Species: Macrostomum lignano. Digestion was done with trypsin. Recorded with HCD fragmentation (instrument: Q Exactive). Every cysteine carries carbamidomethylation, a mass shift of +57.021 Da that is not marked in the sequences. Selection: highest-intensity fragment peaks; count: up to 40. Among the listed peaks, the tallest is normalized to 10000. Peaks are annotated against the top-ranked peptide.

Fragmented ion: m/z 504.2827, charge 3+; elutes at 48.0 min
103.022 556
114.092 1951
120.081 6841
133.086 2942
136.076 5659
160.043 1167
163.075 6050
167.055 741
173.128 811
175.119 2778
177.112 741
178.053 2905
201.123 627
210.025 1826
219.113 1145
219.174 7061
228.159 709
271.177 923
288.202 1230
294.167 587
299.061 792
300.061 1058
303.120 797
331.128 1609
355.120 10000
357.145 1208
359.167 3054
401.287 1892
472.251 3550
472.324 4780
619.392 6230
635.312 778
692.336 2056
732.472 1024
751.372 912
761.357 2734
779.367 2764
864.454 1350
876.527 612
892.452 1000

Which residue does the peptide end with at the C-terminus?
It is arginine (R).

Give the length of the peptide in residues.
Peptide length = 13 residues.

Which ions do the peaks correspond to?
175.119 y1
288.202 y2
401.287 y3
472.324 y4
619.392 y5
732.472 y6
876.527 y8
359.167 b3
472.251 b4
635.312 b5
692.336 b6
779.367 b7
892.452 b8
271.177 y2-NH3
761.357 b7-H2O
751.372 a7
864.454 a8
173.128 SL-CO internal
201.123 SL internal
219.113 FA internal
120.081 immonium F
136.076 immonium Y

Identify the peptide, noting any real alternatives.
- RSDLYGSLFALLR (99%)

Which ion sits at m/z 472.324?
At m/z 472.324 the ion is y4, which denotes the last 4 residues (ALLR), charge 1+.